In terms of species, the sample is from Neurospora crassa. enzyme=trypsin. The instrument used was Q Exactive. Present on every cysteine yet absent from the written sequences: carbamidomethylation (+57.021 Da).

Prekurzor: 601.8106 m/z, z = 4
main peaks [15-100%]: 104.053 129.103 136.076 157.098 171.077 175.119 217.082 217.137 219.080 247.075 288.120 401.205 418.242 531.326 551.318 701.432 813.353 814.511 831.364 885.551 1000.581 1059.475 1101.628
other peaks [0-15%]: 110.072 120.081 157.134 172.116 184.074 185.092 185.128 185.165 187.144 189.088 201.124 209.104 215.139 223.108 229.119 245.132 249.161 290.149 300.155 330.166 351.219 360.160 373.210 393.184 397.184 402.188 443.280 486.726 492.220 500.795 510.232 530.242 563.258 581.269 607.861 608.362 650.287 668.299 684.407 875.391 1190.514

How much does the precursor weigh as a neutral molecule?
2403.213 Da, found by subtracting 1.00728 from the m/z and multiplying the difference by 4.

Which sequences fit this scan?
{"SPSTHASYLDMITDAIVALKDR": "near certain, 99%"}

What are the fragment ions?
175.119 → y1 +R
290.149 → y2 +D
418.242 → y3 +K
531.326 → y4 +L
701.432 → y6 +VA
351.219 → y6^2
814.511 → y7 +I
885.551 → y8 +A
443.280 → y8^2
1000.581 → y9 +D
500.795 → y9^2
1101.628 → y10 +T
551.318 → y10^2
607.861 → y11^2 +I
185.092 → b2 +SP
510.232 → b5 +STH
581.269 → b6 +A
668.299 → b7 +S
831.364 → b8 +Y
1059.475 → b10 +LD
530.242 → b10^2
1190.514 → b11 +M
684.407 → y6-NH3
492.220 → b5-H2O
563.258 → b6-H2O
650.287 → b7-H2O
813.353 → b8-H2O
157.098 → a2
157.134 → internal-AI-CO
171.077 → internal-ST-H2O
185.128 → internal-AI
187.144 → internal-IT-CO
189.088 → internal-ST
201.124 → internal-LD-CO
209.104 → internal-HA
215.139 → internal-IT
217.082 → internal-TD
217.137 → internal-MI-CO
219.080 → internal-DM-CO
229.119 → internal-LD
245.132 → internal-MI
247.075 → internal-DM
288.120 → internal-TDA
300.155 → internal-DAI
330.166 → internal-ITD
360.160 → internal-LDM
397.184 → internal-STHA
401.205 → internal-ITDA
104.053 → immonium M
110.072 → immonium H
136.076 → immonium Y
608.362 → y11^2 13C

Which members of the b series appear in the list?
b2, b5, b6, b7, b8, b10 and b11.

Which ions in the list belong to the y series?
y1, y2, y3, y4, y6, y7, y8, y9, y10 and y11.